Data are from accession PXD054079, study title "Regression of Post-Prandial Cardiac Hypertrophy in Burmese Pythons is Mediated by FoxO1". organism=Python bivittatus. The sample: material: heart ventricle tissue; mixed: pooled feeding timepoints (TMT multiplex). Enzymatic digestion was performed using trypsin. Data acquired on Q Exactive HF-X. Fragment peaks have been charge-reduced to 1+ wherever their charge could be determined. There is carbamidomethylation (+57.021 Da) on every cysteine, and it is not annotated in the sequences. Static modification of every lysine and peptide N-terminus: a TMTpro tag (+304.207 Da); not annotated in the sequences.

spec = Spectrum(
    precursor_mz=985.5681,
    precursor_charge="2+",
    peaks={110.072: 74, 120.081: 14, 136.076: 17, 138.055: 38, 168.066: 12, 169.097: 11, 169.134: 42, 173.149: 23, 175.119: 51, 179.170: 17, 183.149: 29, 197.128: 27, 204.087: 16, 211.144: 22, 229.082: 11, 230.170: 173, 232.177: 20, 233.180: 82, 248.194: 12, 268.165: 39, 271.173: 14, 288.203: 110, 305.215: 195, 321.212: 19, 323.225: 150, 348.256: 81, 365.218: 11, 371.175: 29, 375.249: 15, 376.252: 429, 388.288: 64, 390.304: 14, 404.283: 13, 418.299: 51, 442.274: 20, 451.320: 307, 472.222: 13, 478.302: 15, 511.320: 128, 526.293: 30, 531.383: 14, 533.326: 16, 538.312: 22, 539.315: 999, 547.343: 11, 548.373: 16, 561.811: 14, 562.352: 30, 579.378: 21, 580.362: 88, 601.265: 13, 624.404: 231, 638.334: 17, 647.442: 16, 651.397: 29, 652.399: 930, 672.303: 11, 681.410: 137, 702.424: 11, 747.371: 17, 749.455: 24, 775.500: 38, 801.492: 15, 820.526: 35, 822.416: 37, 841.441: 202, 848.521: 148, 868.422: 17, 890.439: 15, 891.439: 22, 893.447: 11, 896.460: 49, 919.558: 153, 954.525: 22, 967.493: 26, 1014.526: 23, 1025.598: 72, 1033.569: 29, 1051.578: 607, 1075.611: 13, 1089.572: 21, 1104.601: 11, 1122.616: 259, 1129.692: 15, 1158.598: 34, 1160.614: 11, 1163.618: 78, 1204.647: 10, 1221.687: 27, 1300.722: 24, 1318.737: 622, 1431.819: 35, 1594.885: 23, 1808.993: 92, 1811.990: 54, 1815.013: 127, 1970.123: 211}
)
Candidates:
1. AYIPVAPICTEK (near certain)
Modified residues: only the fixed ones; Formula: C78[13C]14H150N16[15N]4O24S; Theoretical neutral mass: 1969.1204 Da; Mass error: +0.7 ppm; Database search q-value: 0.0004; Source protein: Putative protein-lysine deacylase ABHD14B (ABHD14B, A0A9F2KWH1); Residues: 129-140; Observed mass: 1969.122 Da; Residues whose order the peaks leave open: none
Matched peaks: 136.076 (immonium Y) | 169.097 (internal AP) | 169.134 (internal PV-CO) | 183.149 (internal IP-CO) | 197.128 (internal PV) | 211.144 (internal IP) | 268.165 (internal PVA) | 305.215 (whole tag) | 348.256 (a1) | 365.218 (internal PVAP) | 371.175 (internal PIC) | 376.252 (b1) | 451.320 (y1) | 472.222 (internal PICT) | 478.302 (internal PVAPI) | 511.320 (a2) | 526.293 (y6 2+) | 539.315 (b2) | 561.811 (y7 2+) | 562.352 (y2-H2O) | 580.362 (y2) | 601.265 (internal PICTE) | 624.404 (a3) | 638.334 (internal PVAPIC) | 652.399 (b3) | 681.410 (y3) | 749.455 (b4) | 820.526 (a5) | 841.441 (y4) | 848.521 (b5) | 919.558 (b6) | 954.525 (y5) | 1033.569 (y6-H2O) | 1051.578 (y6) | 1104.601 (y7-H2O) | 1122.616 (y7) | 1129.692 (b8) | 1204.647 (y8-NH3) | 1221.687 (y8) | 1300.722 (y9-H2O) | 1318.737 (y9) | 1431.819 (y10) | 1594.885 (y11) | 1970.123 (prec)